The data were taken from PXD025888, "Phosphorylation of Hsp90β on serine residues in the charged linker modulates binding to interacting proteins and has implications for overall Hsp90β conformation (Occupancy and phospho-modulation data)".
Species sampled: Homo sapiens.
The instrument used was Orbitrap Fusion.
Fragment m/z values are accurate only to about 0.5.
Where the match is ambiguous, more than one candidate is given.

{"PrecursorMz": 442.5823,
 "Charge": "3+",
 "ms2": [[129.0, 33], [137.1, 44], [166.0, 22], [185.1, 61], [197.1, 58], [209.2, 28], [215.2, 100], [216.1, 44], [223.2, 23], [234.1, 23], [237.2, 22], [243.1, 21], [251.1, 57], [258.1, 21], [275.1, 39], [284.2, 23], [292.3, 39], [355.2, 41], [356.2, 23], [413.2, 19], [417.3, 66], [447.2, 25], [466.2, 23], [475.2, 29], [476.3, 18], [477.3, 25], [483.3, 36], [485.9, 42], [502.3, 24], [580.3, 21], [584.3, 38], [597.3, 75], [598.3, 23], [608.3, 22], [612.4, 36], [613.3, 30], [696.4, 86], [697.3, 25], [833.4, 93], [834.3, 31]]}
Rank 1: EILHHVNQAVR[Label:13C(6)15N(4)]
Est. probability: 99%
Formula: C51[13C]6H94N16[15N]4O16
Precursor mass error: +0.9 ppm
Cleavages seen: 9 of 10
Taxon: Homo sapiens
Peak assignments: y1 at 185.1, y2 at 284.2, y3 at 355.2, y4 at 483.3, y5 at 597.3, y6 at 696.4, y7 at 833.4, y7^2 at 417.3, y8^2 at 485.9, b2 at 243.1, y4-17 at 466.2, y5-17 at 580.3, b4-18 at 475.2, b7-18^2 at 413.2, a2 at 215.2, b8-18^2 or y8-17^2 at 477.3, y5 13C at 598.3, y6 13C at 697.3, y7 13C at 834.3